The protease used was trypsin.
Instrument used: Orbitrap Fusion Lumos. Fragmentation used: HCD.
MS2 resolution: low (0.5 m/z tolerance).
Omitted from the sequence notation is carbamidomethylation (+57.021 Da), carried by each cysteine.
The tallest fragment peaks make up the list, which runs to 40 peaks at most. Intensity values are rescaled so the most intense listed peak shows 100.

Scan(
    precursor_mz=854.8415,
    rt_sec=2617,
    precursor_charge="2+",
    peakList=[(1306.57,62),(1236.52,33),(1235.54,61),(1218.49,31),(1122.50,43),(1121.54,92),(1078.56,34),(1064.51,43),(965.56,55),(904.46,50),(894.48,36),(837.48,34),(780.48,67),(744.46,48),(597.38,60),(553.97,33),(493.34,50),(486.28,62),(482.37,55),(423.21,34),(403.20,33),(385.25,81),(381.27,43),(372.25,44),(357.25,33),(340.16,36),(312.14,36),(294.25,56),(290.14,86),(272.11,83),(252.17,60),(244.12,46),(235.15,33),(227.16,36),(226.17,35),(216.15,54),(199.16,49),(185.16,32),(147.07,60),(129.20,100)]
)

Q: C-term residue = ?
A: K, that is, lysine.

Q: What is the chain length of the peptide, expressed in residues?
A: Peptide length = 14 residues.

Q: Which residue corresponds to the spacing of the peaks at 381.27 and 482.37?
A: Here the gap is 101.10, a match for threonine (T) with its residue mass of 101.05.

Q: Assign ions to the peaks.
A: 129.20 (y1-H2O), 147.07 (y1), 272.11 (b2-H2O), 290.14 (b2), 294.25 (y2), 381.27 (y3), 385.25 (b3-H2O), 403.20 (b3), 482.37 (y4), 597.38 (y5), 744.46 (y6), 904.46 (y7), 1064.51 (y8), 1121.54 (y9), 1122.50 (y9 iso1), 1235.54 (y10), 1236.52 (y10 iso1), 1306.57 (y11)

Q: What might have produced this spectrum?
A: ECLANGCCFDTSFK
Probability correct: 0.99

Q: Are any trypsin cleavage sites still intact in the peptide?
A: None were missed.

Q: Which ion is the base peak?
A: What appears at m/z 129.20 is y1-H2O, namely the last residue (K), charge 1+ after loss of water.